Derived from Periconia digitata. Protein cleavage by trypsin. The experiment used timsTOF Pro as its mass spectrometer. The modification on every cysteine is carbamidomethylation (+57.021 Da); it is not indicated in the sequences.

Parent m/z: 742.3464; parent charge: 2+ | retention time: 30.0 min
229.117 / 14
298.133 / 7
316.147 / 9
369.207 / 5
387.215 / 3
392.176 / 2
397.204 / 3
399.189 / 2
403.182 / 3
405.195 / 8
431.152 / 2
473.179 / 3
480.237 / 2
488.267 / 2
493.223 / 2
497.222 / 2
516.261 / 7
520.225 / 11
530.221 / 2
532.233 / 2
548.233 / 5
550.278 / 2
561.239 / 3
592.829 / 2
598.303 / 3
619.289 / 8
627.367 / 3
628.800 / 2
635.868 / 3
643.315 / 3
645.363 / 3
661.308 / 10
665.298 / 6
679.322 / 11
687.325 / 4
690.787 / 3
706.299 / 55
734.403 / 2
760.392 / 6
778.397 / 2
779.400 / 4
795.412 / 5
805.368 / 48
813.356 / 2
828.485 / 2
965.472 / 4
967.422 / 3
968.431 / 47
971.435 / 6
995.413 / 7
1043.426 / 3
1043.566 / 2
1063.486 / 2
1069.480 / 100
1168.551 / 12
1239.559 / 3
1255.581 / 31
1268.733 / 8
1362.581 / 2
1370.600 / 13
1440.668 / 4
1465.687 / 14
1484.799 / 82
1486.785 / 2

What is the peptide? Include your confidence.
LDSVTYVWDEEK [99%]

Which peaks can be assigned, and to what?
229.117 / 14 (b2)
298.133 / 7 (b3-H2O)
316.147 / 9 (b3)
369.207 / 5 (?)
387.215 / 3 (?)
392.176 / 2 (?)
397.204 / 3 (b4-H2O)
399.189 / 2 (?)
403.182 / 3 (y6++)
405.195 / 8 (y3)
431.152 / 2 (int. WDE)
473.179 / 3 (?)
480.237 / 2 (?)
488.267 / 2 (a5)
493.223 / 2 (?)
497.222 / 2 (?)
516.261 / 7 (b5)
520.225 / 11 (y4)
530.221 / 2 (int. VWDE)
532.233 / 2 (?)
548.233 / 5 (?)
550.278 / 2 (?)
561.239 / 3 (?)
592.829 / 2 (?)
598.303 / 3 (?)
619.289 / 8 (y10-H2O++)
627.367 / 3 (?)
628.800 / 2 (?)
635.868 / 3 (?)
643.315 / 3 (?)
645.363 / 3 (?)
661.308 / 10 (b6-H2O)
665.298 / 6 (?)
679.322 / 11 (b6)
687.325 / 4 (?)
690.787 / 3 (?)
706.299 / 55 (y5)
734.403 / 2 (?)
760.392 / 6 (b7-H2O)
778.397 / 2 (b7)
779.400 / 4 (?)
795.412 / 5 (?)
805.368 / 48 (y6)
813.356 / 2 (?)
828.485 / 2 (?)
965.472 / 4 (?)
967.422 / 3 (?)
968.431 / 47 (y7)
971.435 / 6 (?)
995.413 / 7 (?)
1043.426 / 3 (?)
1043.566 / 2 (?)
1063.486 / 2 (?)
1069.480 / 100 (y8)
1168.551 / 12 (y9)
1239.559 / 3 (?)
1255.581 / 31 (y10)
1268.733 / 8 (?)
1362.581 / 2 (?)
1370.600 / 13 (y11)
1440.668 / 4 (?)
1465.687 / 14 (?)
1484.799 / 82 (?)
1486.785 / 2 (?)